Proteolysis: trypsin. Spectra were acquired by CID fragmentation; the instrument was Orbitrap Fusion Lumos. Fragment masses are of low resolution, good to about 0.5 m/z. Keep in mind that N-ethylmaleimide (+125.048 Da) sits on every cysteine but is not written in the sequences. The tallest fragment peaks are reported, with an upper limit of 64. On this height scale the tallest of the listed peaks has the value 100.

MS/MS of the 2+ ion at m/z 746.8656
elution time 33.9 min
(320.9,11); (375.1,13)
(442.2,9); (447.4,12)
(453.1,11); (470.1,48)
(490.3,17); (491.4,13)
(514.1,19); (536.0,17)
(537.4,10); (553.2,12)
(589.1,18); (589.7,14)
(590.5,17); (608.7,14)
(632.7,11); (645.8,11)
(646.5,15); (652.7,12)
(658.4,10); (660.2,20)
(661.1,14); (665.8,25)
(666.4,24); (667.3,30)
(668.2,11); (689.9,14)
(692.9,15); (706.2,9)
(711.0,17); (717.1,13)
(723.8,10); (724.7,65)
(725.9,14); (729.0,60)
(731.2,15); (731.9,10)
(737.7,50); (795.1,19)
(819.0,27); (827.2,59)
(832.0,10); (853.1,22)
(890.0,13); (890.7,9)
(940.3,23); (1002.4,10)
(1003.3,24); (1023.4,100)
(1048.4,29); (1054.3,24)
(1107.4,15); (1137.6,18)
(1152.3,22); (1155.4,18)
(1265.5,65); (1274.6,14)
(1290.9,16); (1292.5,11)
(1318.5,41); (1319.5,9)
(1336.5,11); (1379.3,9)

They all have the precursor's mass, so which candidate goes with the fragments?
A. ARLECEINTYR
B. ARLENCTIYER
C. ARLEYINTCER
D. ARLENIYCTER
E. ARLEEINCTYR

Answer: A

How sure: 99%
Assigned peaks: {"a4": 442.2, "b4-NH3": 453.1, "b4": 470.1, "y4": 553.2, "parent-H2O++": 737.7, "y6": 795.1, "b6": 827.2, "b7": 940.3, "y7": 1023.4, "b8": 1054.3, "y8": 1152.3, "b9": 1155.4, "y9": 1265.5, "b10": 1318.5, "b10 isotope": 1319.5}